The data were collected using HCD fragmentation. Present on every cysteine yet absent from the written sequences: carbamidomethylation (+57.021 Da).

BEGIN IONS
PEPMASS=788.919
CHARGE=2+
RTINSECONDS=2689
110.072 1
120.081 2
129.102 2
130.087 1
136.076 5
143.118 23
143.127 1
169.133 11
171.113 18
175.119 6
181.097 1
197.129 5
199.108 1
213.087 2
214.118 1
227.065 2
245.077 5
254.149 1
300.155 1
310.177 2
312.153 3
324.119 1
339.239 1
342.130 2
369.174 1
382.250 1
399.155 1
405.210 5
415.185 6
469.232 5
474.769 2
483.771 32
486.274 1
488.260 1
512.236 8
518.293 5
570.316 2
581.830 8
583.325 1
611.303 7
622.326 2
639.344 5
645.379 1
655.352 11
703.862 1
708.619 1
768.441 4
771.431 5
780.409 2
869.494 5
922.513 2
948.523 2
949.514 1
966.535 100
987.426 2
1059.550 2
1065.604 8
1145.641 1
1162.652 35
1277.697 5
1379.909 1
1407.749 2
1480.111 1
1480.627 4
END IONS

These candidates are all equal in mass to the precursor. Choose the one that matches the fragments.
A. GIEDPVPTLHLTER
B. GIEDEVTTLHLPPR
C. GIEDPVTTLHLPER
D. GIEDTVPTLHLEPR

A, which is GIEDPVPTLHLTER. Matching the b and y ions to the spectrum gives 20 for A, 9 for B, 14 for C and 9 for D.

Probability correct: 0.99
Explained peaks: {"y8": 966.535, "y10": 1162.652, "y8^2": 483.771, "a2": 143.118, "b2": 171.113, "int(PV-28)": 169.133, "y5": 655.352, "b5": 512.236, "y10^2": 581.830, "y9": 1065.604, "b6": 611.303, "y1": 175.119, "b4": 415.185, "y11": 1277.697, "int(PV)": 197.129, "int(ED)": 245.077, "y11^2": 639.344, "y4": 518.293, "y3": 405.210, "y7": 869.494, "y6": 768.441, "int(DPV)": 312.153, "y8-18^2": 474.769, "int(DP)": 213.087, "int(EDP)": 342.130, "y8-18": 948.523, "int(ED-18)": 227.065, "parent-17^2": 780.409, "b10": 1059.550, "y8-17": 949.514, "int(PT-18)": 181.097, "y12^2": 703.862, "b3": 300.155, "int(EDP-18)": 324.119, "y10-17": 1145.641, "immonium H": 110.072, "int(PT)": 199.108}